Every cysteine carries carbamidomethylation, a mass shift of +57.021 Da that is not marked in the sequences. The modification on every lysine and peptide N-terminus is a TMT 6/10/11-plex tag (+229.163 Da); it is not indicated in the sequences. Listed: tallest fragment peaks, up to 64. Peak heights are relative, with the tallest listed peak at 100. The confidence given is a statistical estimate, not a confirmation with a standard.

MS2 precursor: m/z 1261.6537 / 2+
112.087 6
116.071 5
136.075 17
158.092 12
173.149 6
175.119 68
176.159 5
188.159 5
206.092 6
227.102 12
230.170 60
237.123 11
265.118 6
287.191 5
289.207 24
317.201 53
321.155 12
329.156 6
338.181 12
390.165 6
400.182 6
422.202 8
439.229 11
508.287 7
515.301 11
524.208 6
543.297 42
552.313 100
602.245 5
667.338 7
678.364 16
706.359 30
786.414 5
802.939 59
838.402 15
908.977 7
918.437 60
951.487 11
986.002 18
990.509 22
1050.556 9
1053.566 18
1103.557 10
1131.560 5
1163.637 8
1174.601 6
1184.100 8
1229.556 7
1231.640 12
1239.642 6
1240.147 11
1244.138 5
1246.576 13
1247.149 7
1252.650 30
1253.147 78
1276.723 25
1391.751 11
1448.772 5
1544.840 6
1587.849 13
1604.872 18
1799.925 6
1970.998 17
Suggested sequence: SPEYPDGRDIIVIGNDITYR
How sure: almost certain, 99%
PTMs: only the fixed ones; Formula: C109[13C]4H177N28[15N]O36; Monoisotopic mass: 2521.3016 Da; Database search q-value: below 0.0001; Source protein: Acetyl-CoA carboxylase 1 (Acaca, Q5SWU9); Species: Mus musculus; Order taken from the database: P2-E3, P5-D6, G7-R8, G14-N15
Marked peaks:
112.087 6 immonium R-NH3
116.071 5 ?
136.075 17 immonium Y
158.092 12 y1-NH3
173.149 6 ?
175.119 68 y1
176.159 5 ?
188.159 5 ?
206.092 6 ?
227.102 12 int. PE
230.170 60 cleaved tag
237.123 11 int. TY-CO
265.118 6 int. TY
287.191 5 ?
289.207 24 a1
317.201 53 b1
321.155 12 y2-NH3
329.156 6 int. DGR
338.181 12 y2
390.165 6 int. PEY
400.182 6 int. IGND
422.202 8 y3-NH3
439.229 11 y3
508.287 7 ?
515.301 11 a3
524.208 6 ?
543.297 42 b3
552.313 100 y4
602.245 5 int. PEYPD
667.338 7 y5
678.364 16 a4
706.359 30 b4
786.414 5 b12++
802.939 59 y14++
838.402 15 y7
908.977 7 y16++
918.437 60 b6
951.487 11 y8
986.002 18 b16++
990.509 22 y17++
1050.556 9 y9
1053.566 18 ?
1103.557 10 y19++
1131.560 5 b8
1163.637 8 y10
1174.601 6 b19++
1184.100 8 ?
1229.556 7 b9-NH3
1231.640 12 ?
1239.642 6 ?
1240.147 11 ?
1244.138 5 ?
1246.576 13 b9
1247.149 7 ?
1252.650 30 prec-H2O++
1253.147 78 prec-NH3++
1276.723 25 y11
1391.751 11 y12
1448.772 5 ?
1544.840 6 ?
1587.849 13 y14-NH3
1604.872 18 y14
1799.925 6 y16-NH3
1970.998 17 b16

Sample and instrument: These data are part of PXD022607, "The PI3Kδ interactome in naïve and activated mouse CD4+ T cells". The specimen is from Mus musculus. Sample conditions: material: CD4+ T cell blasts; extract: streptavidin affinity purification; mixed: p110δ-AviTag vs control pull-down, unstimulated vs TCR-stimulated. The digest was prepared with trypsin. Data were collected with HCD fragmentation on Q Exactive Plus.